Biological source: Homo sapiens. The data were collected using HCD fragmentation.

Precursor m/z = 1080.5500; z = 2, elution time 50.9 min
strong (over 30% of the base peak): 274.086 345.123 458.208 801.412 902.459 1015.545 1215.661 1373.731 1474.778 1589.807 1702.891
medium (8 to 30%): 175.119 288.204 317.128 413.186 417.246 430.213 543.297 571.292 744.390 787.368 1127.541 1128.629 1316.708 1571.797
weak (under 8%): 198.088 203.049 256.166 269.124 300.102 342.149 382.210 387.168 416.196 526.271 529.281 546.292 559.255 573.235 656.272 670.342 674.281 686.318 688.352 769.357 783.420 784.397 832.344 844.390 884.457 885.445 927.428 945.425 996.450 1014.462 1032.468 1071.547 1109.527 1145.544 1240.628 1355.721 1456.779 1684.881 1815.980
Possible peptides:
- (ac)-C(cam)AAILDTGTSLITGPTEEIR	99%
Calculated monoisotopic mass: 2159.0780 Da; Precursor mass error: +3.4 ppm; Explained intensity: 88%; Bonds covered: 18 of 19; Organism: Homo sapiens; Residues whose order the peaks leave open: P15-T16
Assigned peaks: [(175.119, "y1"), (288.204, "y2"), (417.246, "y3"), (546.292, "y4"), (744.390, "y6"), (801.412, "y7"), (902.459, "y8"), (1015.545, "y9"), (1128.629, "y10"), (1215.661, "y11"), (1316.708, "y12"), (1373.731, "y13"), (1474.778, "y14"), (1589.807, "y15"), (1702.891, "y16"), (1815.980, "y17"), (203.049, "b1"), (274.086, "b2"), (345.123, "b3"), (458.208, "b4"), (571.292, "b5"), (686.318, "b6"), (787.368, "b7"), (844.390, "b8"), (1032.468, "b10"), (1145.544, "b11"), (884.457, "y8-H2O"), (1355.721, "y13-H2O"), (1456.779, "y14-H2O"), (1571.797, "y15-H2O"), (1684.881, "y16-H2O"), (769.357, "b7-H2O"), (927.428, "b9-H2O"), (1014.462, "b10-H2O"), (1127.541, "b11-H2O"), (1240.628, "b12-H2O"), (317.128, "a3"), (430.213, "a4"), (543.297, "a5"), (1071.547, "prec-H2O^2"), (256.166, "int AAI")]